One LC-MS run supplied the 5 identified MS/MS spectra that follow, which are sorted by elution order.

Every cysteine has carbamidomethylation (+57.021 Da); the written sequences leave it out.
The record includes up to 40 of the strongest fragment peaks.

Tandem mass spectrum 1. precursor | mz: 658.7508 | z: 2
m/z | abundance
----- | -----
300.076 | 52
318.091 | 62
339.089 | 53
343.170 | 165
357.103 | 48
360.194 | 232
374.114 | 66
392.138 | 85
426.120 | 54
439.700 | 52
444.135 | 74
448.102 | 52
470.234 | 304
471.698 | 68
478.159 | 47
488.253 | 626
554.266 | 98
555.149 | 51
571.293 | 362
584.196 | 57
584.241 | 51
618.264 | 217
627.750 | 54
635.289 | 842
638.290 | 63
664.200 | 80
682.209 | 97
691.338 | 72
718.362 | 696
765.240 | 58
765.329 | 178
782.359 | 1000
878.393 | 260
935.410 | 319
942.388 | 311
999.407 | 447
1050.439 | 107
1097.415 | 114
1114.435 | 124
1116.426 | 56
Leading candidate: DSDGCFM[Oxidation]QQGR, 0.99
Peak assignments:
360.194 y3 +QGR
488.253 y4 +Q
635.289 y5 +M[Oxidation]
782.359 y6 +F
942.388 y7 +C
471.698 y7++
999.407 y8 +G
1114.435 y9 +D
318.091 b3 +DSD
682.209 b6 +GCF
343.170 y3-NH3
571.293 y5-CH4SO
618.264 y5-NH3
718.362 y6-CH4SO
765.329 y6-NH3
878.393 y7-CH4SO
439.700 y7-CH4SO++
935.410 y8-CH4SO
1050.439 y9-CH4SO
1097.415 y9-NH3
357.103 b4-H2O
664.200 b6-H2O

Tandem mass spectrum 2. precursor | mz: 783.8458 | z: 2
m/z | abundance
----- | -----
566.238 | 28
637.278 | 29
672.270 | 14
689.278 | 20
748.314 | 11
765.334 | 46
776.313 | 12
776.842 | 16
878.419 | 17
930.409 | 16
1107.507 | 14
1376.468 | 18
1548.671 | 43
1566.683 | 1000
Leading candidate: KSEDNDIQACGMAK, 0.90
Peak assignments:
566.238 y5
637.278 y6 +A
765.334 y7 +Q
878.419 y8 +I
1107.507 y10 +ND
689.278 b6
930.409 b8 +IQ
748.314 y7-NH3
1566.683 p

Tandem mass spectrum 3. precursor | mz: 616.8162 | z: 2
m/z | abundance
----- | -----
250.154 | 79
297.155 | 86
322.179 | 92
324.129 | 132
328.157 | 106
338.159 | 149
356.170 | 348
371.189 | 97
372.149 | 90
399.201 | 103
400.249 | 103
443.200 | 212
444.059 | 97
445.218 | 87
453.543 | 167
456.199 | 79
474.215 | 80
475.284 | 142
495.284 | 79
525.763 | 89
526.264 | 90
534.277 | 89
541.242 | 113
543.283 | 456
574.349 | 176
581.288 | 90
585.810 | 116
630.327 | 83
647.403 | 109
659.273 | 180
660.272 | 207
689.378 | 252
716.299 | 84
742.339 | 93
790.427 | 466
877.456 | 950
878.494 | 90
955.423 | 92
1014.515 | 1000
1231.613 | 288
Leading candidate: FAHSTDVGTGLK, 0.99
Peak assignments:
475.284 y5
574.349 y6 +V
689.378 y7 +D
790.427 y8 +T
877.456 y9 +S
1014.515 y10 +H
543.283 y11++ +A
356.170 b3 +FAH
443.200 b4 +S
659.273 b6 +TD
400.249 y4-H2O
534.277 y11-H2O++
338.159 b3-H2O
955.423 b10-H2O

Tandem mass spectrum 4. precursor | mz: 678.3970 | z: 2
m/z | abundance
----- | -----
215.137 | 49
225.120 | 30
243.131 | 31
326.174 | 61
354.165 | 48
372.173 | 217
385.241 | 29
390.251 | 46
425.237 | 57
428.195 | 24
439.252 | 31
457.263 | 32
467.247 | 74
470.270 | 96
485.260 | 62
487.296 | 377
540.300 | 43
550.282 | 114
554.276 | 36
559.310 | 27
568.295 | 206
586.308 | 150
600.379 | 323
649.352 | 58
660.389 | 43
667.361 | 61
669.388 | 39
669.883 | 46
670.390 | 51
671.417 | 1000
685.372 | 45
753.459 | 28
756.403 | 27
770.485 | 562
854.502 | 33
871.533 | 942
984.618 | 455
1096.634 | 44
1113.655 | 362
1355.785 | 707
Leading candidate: EIELTVALPSKR, 0.99
Peak assignments:
390.251 y3 +SKR
487.296 y4 +P
600.379 y5 +L
671.417 y6 +A
770.485 y7 +V
871.533 y8 +T
984.618 y9 +L
1113.655 y10 +E
243.131 b2 +EI
372.173 b3 +E
485.260 b4 +L
586.308 b5 +T
685.372 b6 +V
756.403 b7 +A
470.270 y4-NH3
753.459 y7-NH3
854.502 y8-NH3
1096.634 y10-NH3
225.120 b2-H2O
354.165 b3-H2O
467.247 b4-H2O
568.295 b5-H2O
667.361 b6-H2O
215.137 a2
457.263 a4
669.388 p-H2O++
669.883 p-NH3++
1355.785 p
385.241 int(LTVA)
670.390 p-NH3++ iso1

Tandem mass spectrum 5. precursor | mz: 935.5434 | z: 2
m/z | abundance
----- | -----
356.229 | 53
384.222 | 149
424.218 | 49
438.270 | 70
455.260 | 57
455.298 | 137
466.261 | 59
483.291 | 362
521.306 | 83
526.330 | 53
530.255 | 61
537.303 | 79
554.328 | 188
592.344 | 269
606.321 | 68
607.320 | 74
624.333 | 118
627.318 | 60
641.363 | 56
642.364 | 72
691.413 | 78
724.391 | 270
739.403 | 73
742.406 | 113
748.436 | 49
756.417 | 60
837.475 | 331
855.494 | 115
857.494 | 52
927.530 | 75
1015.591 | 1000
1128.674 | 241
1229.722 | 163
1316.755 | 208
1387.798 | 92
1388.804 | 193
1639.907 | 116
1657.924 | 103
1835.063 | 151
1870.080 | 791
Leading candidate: VIGNVASTLPNLVAFNIK, 0.99
Peak assignments:
521.306 y4
592.344 y5 +A
691.413 y6 +V
1015.591 y9 +PNL
1128.674 y10 +L
1229.722 y11 +T
1316.755 y12 +S
1387.798 y13 +A
1657.924 y16 +GNV
384.222 b4
483.291 b5 +V
554.328 b6 +A
641.363 b7 +S
742.406 b8 +T
855.494 b9 +L
356.229 y3-H2O
1639.907 y16-H2O
466.261 b5-NH3
537.303 b6-NH3
624.333 b7-NH3
724.391 b8-H2O
837.475 b9-H2O
455.298 a5
526.330 a6
1870.080 p
438.270 int(LPNL)

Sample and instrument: Peptides were produced with trypsin as the protease. Mass spectrometer: timsTOF Pro.